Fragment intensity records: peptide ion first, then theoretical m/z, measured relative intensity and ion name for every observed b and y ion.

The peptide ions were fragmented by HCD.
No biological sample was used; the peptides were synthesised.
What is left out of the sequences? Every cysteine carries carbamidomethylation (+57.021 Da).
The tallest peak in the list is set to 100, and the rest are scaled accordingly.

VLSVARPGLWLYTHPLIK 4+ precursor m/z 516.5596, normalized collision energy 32
147.113;28 "y1"
187.144;4 "y3++"
213.160;63 "b2"
235.670;2 "y4++"
260.197;17 "y2"
300.192;5 "b3"
304.200;10 "y5++"
354.724;12 "y6++"
373.281;5 "y3"
390.740;3 "b8++"
436.255;26 "y7++"
470.334;100 "y4"
492.797;12 "y8++"
555.659;6 "y14+++"
585.837;5 "y9++"
588.682;6 "y15+++"
607.393;25 "y5"
617.693;39 "y16+++"
655.388;6 "y17+++"
708.440;60 "y6"
719.416;3 "y12++"
797.449;11 "b14++"
832.985;43 "y14++"
871.504;96 "y7"
882.520;14 "y15++"
926.036;14 "y16++"
982.578;5 "y17++"
984.588;31 "y8"
1170.667;4 "y9"
1437.825;1 "y12"

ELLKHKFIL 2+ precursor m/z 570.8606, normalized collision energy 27
132.102;45 "y1"
243.134;26 "b2"
245.186;20 "y2"
356.218;4 "b3"
375.237;5 "b6++"
392.254;3 "y3"
393.255;4 "y6++"
448.771;15 "b7++"
449.797;15 "y7++"
505.313;100 "b8++"
506.339;7 "y8++"
520.349;10 "y4"
621.372;3 "b5"
657.408;21 "y5"
749.467;11 "b6"
785.503;18 "y6"
896.535;16 "b7"
898.587;13 "y7"

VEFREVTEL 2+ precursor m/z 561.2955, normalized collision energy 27
132.102;43 "y1"
229.118;44 "b2"
261.145;13 "y2"
331.169;2 "b5++"
362.192;14 "y3"
380.703;5 "b6++"
431.227;11 "b7++"
495.748;16 "b8++"
532.288;8 "b4"
661.330;12 "b5"
746.404;6 "y6"
760.399;64 "b6"
861.446;86 "b7"
893.473;66 "y7"
990.489;100 "b8"
1022.515;20 "y8"

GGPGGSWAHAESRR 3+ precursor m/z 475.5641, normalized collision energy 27
115.050;2 "b2"
212.103;2 "b3"
269.124;2 "b4"
413.718;2 "y7++"
506.757;7 "y8++"
550.273;10 "y9++"
578.784;33 "y10++"
607.295;100 "y11++"
655.821;21 "y12++"